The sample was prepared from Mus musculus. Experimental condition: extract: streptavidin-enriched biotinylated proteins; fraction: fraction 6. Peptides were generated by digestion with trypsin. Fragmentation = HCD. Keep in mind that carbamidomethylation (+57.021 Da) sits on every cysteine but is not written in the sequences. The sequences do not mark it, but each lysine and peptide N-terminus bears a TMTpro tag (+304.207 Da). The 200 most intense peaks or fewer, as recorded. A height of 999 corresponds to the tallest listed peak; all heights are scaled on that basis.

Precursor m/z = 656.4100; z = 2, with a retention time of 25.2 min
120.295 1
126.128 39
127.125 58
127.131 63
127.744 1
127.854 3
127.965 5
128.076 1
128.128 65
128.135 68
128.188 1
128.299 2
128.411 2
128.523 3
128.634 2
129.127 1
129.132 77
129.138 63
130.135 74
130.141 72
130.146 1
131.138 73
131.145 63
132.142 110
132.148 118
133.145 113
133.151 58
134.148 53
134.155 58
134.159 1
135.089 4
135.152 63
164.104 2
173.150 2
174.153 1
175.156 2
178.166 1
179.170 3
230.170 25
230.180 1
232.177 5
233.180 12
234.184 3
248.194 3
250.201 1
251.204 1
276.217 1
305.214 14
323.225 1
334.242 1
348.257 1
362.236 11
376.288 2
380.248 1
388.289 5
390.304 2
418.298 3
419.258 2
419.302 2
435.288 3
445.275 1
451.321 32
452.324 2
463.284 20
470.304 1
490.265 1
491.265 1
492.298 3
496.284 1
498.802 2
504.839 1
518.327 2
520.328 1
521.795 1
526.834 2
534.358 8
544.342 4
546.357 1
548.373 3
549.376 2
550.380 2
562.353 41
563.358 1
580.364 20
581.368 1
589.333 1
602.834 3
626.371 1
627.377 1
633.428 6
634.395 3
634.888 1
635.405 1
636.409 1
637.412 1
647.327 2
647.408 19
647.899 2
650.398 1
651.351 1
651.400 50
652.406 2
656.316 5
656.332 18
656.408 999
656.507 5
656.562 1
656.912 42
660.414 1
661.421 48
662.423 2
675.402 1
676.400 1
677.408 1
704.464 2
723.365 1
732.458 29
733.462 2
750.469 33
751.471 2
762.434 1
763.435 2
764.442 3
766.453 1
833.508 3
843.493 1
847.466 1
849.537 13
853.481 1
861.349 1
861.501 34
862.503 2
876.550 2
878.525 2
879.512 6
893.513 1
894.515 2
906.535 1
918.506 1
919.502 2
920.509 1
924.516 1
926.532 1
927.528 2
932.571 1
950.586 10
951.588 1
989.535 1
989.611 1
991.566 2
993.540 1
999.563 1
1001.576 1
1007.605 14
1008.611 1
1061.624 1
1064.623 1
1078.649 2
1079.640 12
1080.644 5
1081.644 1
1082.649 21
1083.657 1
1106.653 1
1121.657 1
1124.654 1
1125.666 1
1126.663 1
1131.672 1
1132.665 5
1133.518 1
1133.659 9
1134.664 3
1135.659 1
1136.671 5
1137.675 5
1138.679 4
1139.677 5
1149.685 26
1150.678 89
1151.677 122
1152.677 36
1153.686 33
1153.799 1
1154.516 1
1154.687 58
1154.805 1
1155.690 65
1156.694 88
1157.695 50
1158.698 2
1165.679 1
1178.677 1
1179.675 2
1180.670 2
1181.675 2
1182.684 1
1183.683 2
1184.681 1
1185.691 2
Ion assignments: prec^2 = 656.41, reporter ion = 132.15, reporter ion = 133.15, reporter ion = 132.14, reporter ion = 129.13, reporter ion = 130.14, reporter ion = 131.14, reporter ion = 130.14, reporter ion = 128.14, reporter ion = 128.13, reporter ion = 129.14, reporter ion = 131.15, reporter ion = 135.15, reporter ion = 127.13, reporter ion = 133.15, reporter ion = 134.16, reporter ion = 127.13, reporter ion = 134.15, y3 = 651.40, b4 = 661.42, prec^2 13C = 656.91, b3 = 562.35, reporter ion = 126.13, b6 = 861.50, y4 = 750.47, y1 = 451.32, b5 = 732.46, b2 = 463.28, y2 = 580.36, prec-H2O^2 = 647.41, cleaved tag = 305.21, y5 = 849.54, b1 = 362.24, y6 = 950.59, a3 = 534.36, a4 = 633.43, b3-H2O = 544.34, a2 = 435.29, a6 = 833.51, b4 13C = 662.42, b6 13C = 862.50, b5 13C = 733.46, a5 = 704.46, y4 13C = 751.47, prec-NH3^2 = 647.90, y1 13C = 452.32, y3 13C = 652.41, reporter ion = 129.13, reporter ion = 130.15, y6 13C = 951.59, b3 13C = 563.36, b2-H2O = 445.28, b6-H2O = 843.49, a1 = 334.24, y2 13C = 581.37, y6-H2O = 932.57, reporter ion = 134.16
Ranked matches:
* GTVVAEK | 99%
PTMs: only the fixed ones; Elemental formula: C46[13C]14H104N10[15N]4O17; Calculated mass: 1310.8055 Da; Precursor error: -0.0 ppm; Intensity explained: 75%; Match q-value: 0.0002